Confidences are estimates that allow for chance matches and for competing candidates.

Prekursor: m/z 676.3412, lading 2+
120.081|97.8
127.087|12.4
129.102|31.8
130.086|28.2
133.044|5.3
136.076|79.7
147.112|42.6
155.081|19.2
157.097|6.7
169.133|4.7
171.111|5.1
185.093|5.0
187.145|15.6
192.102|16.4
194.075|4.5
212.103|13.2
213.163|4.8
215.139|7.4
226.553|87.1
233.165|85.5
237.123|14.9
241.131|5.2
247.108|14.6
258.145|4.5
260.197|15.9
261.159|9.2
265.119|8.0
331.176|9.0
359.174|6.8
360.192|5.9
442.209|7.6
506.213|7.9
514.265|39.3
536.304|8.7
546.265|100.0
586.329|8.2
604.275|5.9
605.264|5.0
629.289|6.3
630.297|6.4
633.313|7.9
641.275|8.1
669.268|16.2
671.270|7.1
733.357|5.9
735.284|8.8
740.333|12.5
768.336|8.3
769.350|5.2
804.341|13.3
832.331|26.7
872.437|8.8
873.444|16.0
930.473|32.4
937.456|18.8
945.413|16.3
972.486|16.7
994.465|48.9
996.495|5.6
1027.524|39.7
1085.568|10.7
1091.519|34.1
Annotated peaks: 120.081 = imm(F), 127.087 = int. PG-CO, 129.102 = y1-H2O, 130.086 = y1-NH3, 136.076 = imm(Y), 147.112 = y1, 155.081 = int. PG, 212.103 = int. PGG, 233.165 = a2, 260.197 = y2, 261.159 = b2, 514.265 = y9-CH4SO++, 546.265 = y9++, 586.329 = y4, 669.268 = int. PGGFM[Oxidation]Y, 733.357 = y5, 873.444 = y7-CH4SO, 930.473 = y8-CH4SO, 937.456 = y7, 994.465 = y8, 1027.524 = y9-CH4SO, 1091.519 = y9
Match: FIPGGFM[Oxidation]YYIK
Posterior probability: 99%
PTMs: oxidation on M7
Molecular formula: C68H94N12O15S
Intensity explained: 65%
Bond coverage: 7 of 10
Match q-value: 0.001
Protein: Sodium ion-translocating decarboxylase subunit beta (CBS1_05675, A0ABX5QS03)
Residues: 76-86
Taxon: Fervidobacterium changbaicum
Neutral mass: 1350.668 Da
Stretches of unproven order: F1-I2, G5-F6

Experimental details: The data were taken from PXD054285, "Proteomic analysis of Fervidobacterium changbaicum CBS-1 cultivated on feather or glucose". This sample is of Fervidobacterium changbaicum origin. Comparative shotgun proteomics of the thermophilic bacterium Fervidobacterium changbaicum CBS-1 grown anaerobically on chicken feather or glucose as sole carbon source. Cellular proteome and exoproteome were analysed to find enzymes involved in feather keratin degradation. Sample conditions: strain: CBS-1; genome: CP026721. Proteins were digested with trypsin. Measurements were performed with Orbitrap Exploris 480 as the instrument.